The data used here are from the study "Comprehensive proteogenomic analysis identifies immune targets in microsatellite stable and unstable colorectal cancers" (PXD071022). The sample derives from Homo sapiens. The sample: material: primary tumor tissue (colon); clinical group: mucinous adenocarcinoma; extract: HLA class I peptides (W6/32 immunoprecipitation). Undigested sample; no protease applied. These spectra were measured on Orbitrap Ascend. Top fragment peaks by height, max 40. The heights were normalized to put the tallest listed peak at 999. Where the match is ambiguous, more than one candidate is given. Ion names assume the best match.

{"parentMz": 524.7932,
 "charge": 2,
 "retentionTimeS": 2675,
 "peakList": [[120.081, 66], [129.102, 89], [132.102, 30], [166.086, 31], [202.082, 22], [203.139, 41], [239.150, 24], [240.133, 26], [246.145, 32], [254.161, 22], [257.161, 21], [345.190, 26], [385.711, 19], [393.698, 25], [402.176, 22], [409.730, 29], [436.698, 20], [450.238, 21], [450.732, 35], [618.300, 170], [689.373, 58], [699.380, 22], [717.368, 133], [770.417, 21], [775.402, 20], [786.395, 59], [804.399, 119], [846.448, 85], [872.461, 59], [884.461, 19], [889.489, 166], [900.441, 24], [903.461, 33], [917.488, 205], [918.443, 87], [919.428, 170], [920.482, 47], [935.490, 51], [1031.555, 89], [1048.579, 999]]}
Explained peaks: imm F 120.081; y1 132.102; y2 203.139; b2-18 239.150; b2-17 240.133; b2 257.161; b8-18^2+ 450.238; b8-17^2+ 450.732; b6 699.380; y7-17 775.402; b7 846.448; a8 889.489; y8-17 903.461; b8 917.488; y8 920.482; precursor 1048.579
Interpretation: KQQKGEFAI, probability 0.99
Mods: none | Precursor error: +0.5 ppm | Bond coverage: 5 of 8 | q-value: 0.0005 | Protein match: Src kinase-associated phosphoprotein 2 (SKAP2, O75563) | Position in protein: 158-166 | Taxon: Homo sapiens | Precursor neutral mass: 1047.572 Da
Looks chimeric with: RPYSNVSNL/2 at m/z 525.27, with y2 246.145; b2 254.161; b5 618.300; b6 717.368; b7 804.399; b8 918.443